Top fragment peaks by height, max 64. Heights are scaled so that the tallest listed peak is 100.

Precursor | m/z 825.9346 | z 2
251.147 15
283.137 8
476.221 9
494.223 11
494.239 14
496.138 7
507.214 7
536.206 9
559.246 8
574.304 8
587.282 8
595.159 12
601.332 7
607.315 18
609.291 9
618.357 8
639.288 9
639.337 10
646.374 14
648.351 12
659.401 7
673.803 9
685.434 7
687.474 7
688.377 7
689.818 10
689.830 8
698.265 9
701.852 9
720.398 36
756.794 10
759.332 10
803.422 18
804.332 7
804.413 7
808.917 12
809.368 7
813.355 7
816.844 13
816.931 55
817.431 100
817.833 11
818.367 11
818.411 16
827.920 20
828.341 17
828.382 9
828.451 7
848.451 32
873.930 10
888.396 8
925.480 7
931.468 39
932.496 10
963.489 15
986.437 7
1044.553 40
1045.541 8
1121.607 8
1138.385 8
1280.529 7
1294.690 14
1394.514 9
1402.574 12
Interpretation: EQVHLIQN(deam)AIIESR (prob. 40%)
Explained peaks: 803.422 (y7+) | 931.468 (y8+) | 1044.553 (y9+) | 1294.690 (y11+) | 494.239 (b4+) | 607.315 (b5+) | 720.398 (b6+) | 848.451 (b7+) | 963.489 (b8+) | 574.304 (b10++) | 639.337 (y11-NH3++) | 688.377 (y12-H2O++) | 476.221 (b4-H2O+) | 816.931 (p-H2O++) | 817.431 (p-NH3++) | 251.147 (int HL)

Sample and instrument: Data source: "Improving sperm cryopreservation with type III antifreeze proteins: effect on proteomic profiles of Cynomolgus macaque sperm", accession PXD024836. Conditions of this sample: organism: Macaca fascicularis; material: sperm. Proteins were digested with trypsin. What were the spectra measured on? timsTOF Pro.